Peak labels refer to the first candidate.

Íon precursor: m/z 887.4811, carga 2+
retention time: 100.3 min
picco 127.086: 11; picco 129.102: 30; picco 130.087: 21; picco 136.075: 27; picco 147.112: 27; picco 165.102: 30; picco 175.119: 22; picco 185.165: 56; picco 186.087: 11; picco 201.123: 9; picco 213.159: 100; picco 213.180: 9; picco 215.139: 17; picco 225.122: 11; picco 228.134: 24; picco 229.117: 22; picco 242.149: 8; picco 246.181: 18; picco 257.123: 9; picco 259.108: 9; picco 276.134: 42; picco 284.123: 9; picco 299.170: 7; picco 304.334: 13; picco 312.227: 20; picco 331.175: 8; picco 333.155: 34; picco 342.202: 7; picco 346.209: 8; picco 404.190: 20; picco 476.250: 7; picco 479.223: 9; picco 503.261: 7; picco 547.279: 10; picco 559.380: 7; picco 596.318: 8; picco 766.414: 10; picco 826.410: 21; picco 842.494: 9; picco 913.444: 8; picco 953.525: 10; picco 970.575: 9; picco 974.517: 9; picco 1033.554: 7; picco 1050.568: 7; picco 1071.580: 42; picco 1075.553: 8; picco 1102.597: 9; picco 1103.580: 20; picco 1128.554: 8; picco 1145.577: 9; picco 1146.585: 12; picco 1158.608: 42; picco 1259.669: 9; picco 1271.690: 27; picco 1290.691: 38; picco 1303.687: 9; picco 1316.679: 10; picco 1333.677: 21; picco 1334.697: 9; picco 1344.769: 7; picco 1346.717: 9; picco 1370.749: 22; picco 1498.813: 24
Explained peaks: {"y1": 147.112, "y2": 246.181, "y5": 559.380, "y8": 974.517, "y9": 1071.580, "y10": 1158.608, "y11": 1271.690, "y12": 1370.749, "y14": 1498.813, "b2": 276.134, "b3": 333.155, "b4": 404.190, "b5": 503.261, "y1-H2O": 129.102, "y1-NH3": 130.087, "b2-NH3": 259.108, "internal-GAV": 228.134, "internal-QGA": 257.123, "imm Y": 136.075}
Best hit: FQGAVISPHYDSLLVK
ID confidence: 99%
Modified residues: none | Formula: C83H128N20O23 | Calculated mass: 1772.9461 Da | Error: +0.9 ppm | Matched intensity: 40% | Cleavages seen: 10 of 15 | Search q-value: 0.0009 | From protein: Pyruvate carboxylase, mitochondrial (PC, P11498) | Location: 413-428 | Measured neutral mass: 1772.948 Da | Cleavage: one end was not made by the enzyme | Residues whose order the peaks leave open: F1-Q2, H9-D11, S12-L14

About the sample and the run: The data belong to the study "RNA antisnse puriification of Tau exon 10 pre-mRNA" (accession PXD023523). Source organism: Homo sapiens. Sample conditions: strain: SH-SY5Y; material: cells; genotype: stably expressing Tau minigene; treatment: Tau minigene pre-mRNA probe pull-down; extract: RNA antisense purification after UV crosslinking. The protease here was trypsin. Run on Q Exactive HF, fragmented with HCD.